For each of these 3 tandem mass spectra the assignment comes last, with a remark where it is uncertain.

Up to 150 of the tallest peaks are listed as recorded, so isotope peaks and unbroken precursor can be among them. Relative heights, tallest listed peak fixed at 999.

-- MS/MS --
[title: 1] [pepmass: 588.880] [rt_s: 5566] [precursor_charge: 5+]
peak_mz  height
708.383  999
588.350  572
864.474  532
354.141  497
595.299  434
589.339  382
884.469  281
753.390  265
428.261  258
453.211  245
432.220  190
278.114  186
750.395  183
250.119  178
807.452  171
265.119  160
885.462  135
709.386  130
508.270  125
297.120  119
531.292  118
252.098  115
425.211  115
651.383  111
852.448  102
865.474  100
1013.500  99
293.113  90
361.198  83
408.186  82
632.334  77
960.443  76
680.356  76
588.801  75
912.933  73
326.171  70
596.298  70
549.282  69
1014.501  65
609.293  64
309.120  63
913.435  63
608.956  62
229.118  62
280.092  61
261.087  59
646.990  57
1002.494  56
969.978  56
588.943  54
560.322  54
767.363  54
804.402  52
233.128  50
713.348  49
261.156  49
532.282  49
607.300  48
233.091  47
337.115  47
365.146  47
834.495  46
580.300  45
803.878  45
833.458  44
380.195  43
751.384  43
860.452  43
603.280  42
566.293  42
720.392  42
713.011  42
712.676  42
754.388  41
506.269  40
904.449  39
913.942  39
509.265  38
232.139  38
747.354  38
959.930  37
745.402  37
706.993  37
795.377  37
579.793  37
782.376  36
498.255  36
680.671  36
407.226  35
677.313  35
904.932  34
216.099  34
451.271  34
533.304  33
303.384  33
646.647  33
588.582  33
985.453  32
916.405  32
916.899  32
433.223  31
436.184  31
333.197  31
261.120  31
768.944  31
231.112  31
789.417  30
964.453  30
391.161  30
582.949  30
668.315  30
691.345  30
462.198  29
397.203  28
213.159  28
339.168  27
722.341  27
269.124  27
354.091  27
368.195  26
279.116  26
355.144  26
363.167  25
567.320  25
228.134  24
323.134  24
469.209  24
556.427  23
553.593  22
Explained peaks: y2 at 261.16; y4 at 432.22; y5 at 531.29; y6 at 632.33; y8 at 860.45; y12^2+ at 677.31; y14^3+ at 532.28; y16^2+ at 912.93; y16^3+ at 608.96; y17^3+ at 646.65; b2 at 278.11; b3 at 365.15; b4 at 462.20; y12-H2O^2+ at 668.32; b2-NH3 at 261.09; a2 at 250.12; b2 isotope at 279.12; y4 isotope at 433.22; y16^3+ isotope at 609.29; y16^2+ isotope at 913.44; y16^2+ 2nd isotope at 913.94
Match: NYSPYYNTIDDLKDQIVDLTVGNNK plus a potassium ion in place of a proton (+37.956 Da), site not determined (40%)

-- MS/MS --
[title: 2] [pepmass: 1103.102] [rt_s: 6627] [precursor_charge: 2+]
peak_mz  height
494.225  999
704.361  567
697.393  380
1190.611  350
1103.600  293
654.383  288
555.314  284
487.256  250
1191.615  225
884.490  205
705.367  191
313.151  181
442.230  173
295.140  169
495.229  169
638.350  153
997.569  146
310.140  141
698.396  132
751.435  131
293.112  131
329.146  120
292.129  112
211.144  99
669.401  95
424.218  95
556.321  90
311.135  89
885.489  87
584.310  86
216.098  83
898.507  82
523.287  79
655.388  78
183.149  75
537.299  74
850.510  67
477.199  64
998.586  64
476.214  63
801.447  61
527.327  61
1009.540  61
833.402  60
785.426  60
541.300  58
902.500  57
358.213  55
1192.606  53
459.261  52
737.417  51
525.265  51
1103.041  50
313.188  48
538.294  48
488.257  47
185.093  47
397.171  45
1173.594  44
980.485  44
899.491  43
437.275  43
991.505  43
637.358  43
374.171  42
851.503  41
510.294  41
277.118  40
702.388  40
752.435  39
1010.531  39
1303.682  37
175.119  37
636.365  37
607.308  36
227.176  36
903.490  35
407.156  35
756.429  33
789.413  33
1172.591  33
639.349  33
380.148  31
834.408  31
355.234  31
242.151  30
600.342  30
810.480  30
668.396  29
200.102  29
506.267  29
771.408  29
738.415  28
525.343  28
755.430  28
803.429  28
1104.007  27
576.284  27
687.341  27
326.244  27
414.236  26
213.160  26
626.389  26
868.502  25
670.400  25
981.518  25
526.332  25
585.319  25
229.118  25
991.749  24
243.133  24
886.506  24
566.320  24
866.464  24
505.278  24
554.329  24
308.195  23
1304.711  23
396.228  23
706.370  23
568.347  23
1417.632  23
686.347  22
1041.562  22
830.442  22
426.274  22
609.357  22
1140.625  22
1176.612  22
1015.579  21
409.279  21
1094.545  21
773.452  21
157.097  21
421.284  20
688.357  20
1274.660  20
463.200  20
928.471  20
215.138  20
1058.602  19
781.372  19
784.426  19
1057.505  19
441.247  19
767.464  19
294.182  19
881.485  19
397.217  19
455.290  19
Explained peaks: y2 at 310.14; y3 at 397.17; y4 at 494.23; y5 at 607.31; y6 at 704.36; y7 at 833.40; y10 at 1190.61; y11 at 1303.68; b3 at 329.15; b4 at 442.23; b5 at 555.31; b6 at 654.38; b7 at 801.45; b8 at 902.50; b9 at 1015.58; y2-H2O at 292.13; y2-NH3 at 293.11; y3-NH3 at 380.15; y4-H2O at 476.21; y4-NH3 at 477.20; y6-H2O at 686.35; y6-NH3 at 687.34; y10-H2O at 1172.59; b3-H2O at 311.14; b4-H2O at 424.22; b5-H2O at 537.30; b6-H2O at 636.37; b6-NH3 at 637.36; b7-NH3 at 784.43; b8-H2O at 884.49; b9-H2O at 997.57; a4 at 414.24; a6 at 626.39; a7 at 773.45; PS-CO internal at 157.10; IP-CO internal at 183.15; PS internal at 185.09; AQ internal at 200.10; IP internal at 211.14; LV internal at 213.16; TI internal at 215.14; SQ internal at 216.10; LL internal at 227.18; QL internal at 242.15; FE internal at 277.12; PSQ-H2O internal at 295.14; PLP internal at 308.20; PSQ internal at 313.15; AQL internal at 313.19; LLV internal at 326.24; QLL internal at 355.23; PIF internal at 358.21; FEP internal at 374.17; AQLL internal at 426.27; FTIP internal at 459.26; PIFE internal at 487.26; PLPSQ internal at 523.29; PIFEP internal at 584.31; PIFEPL internal at 697.39; PIFE internal isotope at 488.26; y4 isotope at 495.23; b5 isotope at 556.32; PIFEP internal isotope at 585.32; b6 isotope at 655.39; PIFEPL internal isotope at 698.40; y6 isotope at 705.37; y6 2nd isotope at 706.37; y7 isotope at 834.41; b8-H2O isotope at 885.49; y10-H2O isotope at 1173.59; y10 isotope at 1191.62
Match: EAQLLVFTIPIFEPLPSQY (99%)
Backbone bonds with an ion: 13 of 18
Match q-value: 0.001
Termini: one end was not made by the enzyme

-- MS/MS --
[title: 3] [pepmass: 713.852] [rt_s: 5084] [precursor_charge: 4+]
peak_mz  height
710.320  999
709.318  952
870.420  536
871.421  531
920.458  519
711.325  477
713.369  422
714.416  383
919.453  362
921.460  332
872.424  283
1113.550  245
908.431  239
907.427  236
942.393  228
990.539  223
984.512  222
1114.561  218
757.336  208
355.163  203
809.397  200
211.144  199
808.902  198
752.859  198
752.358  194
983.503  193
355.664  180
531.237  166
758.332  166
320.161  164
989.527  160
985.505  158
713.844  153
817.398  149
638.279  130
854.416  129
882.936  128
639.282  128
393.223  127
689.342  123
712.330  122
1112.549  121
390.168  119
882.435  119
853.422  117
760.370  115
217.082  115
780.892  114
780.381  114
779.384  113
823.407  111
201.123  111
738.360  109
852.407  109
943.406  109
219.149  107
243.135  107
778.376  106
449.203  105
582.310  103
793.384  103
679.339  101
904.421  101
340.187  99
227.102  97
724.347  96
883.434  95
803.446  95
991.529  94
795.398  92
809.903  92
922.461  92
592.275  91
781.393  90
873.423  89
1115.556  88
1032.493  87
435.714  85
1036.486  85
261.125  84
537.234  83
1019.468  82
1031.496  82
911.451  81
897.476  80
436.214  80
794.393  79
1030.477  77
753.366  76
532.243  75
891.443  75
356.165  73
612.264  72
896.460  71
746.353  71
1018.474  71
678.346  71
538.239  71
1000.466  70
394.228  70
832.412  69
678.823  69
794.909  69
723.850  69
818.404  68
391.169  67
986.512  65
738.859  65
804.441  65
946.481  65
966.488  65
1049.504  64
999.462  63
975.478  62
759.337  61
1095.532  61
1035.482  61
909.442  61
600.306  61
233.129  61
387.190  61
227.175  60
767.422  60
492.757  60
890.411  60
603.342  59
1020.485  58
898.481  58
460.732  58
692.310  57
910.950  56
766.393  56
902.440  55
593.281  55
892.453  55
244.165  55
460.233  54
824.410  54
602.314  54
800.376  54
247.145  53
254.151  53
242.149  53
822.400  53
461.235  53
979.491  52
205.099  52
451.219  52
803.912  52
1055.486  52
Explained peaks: y6 at 689.34; y7 at 760.37; y8 at 817.40; y9 at 904.42; y10 at 1032.49; b12^2+ at 678.82; b13^2+ at 752.36; b14^2+ at 808.90; b15^2+ at 882.44; b16^2+ at 910.95; b18^2+ at 1018.47; b18^3+ at 679.34; y2-NH3 at 201.12; y8-NH3 at 800.38; b16-NH3^2+ at 902.44; p^4+ at 713.84; b13^2+ isotope at 752.86; b13^2+ 2nd isotope at 753.37; y8 isotope at 818.40; b15^2+ isotope at 882.94; b15^2+ 2nd isotope at 883.43; b16^2+ isotope at 911.45
Match: SGAFGH(cam)LFRPDNFIFGQSGAGNNWAK (25%); (cam)-SGAFGHLFRPDNFIFGQSGAGNNWAK (10%)
Too few site-determining ions to place the modification firmly.

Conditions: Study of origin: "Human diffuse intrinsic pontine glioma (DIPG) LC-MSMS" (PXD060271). The sample originates from Homo sapiens. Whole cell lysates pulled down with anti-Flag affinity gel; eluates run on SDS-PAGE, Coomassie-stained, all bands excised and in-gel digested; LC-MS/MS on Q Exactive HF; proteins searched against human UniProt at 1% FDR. The sample: material: cells; extract: anti-Flag immunoprecipitation. Protease for the digest: trypsin. How were the spectra acquired? On Q Exactive HF, using HCD.